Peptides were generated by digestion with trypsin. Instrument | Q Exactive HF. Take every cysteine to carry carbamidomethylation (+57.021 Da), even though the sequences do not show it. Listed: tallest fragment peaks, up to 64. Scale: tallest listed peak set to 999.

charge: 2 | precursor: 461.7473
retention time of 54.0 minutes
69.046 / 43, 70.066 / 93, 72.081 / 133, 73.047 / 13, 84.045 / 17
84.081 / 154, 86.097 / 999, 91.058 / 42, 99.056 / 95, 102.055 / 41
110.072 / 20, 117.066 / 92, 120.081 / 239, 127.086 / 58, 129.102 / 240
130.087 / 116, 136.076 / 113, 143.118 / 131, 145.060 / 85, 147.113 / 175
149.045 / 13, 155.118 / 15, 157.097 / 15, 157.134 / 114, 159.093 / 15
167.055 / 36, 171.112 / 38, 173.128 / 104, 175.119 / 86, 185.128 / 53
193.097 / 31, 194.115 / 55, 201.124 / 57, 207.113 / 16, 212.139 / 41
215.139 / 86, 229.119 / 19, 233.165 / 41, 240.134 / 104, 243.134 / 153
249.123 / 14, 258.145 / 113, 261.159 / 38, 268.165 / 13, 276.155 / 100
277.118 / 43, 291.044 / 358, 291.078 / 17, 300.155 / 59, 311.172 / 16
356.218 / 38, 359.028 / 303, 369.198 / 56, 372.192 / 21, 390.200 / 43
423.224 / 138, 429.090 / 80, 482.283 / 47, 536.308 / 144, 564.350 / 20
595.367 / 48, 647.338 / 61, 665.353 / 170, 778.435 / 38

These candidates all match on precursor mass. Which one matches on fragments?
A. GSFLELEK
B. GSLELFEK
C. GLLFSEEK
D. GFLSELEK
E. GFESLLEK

Best fit: B
Matched b and y ions stand at 5 for A, 9 for B, 4 for C, 3 for D and 3 for E.

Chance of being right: 99%
Explained peaks: 84.045 [E-H2O immonium], 84.081 [K-NH3 immonium], 86.097 [L/I immonium], 102.055 [E immonium], 117.066 [a2], 120.081 [F immonium], 129.102 [y1-H2O], 130.087 [y1-NH3], 145.060 [b2], 147.113 [y1], 173.128 [internal SL-CO], 201.124 [internal SL], 215.139 [internal LE-CO], 233.165 [internal LF-CO], 240.134 [b3-H2O], 243.134 [internal LE], 249.123 [internal FE-CO], 258.145 [b3], 261.159 [internal LF], 276.155 [y2], 277.118 [internal FE], 356.218 [internal LEL], 372.192 [internal ELF-H2O], 390.200 [internal ELF], 423.224 [y3], 536.308 [y4], 647.338 [b6], 665.353 [y5], 778.435 [y6]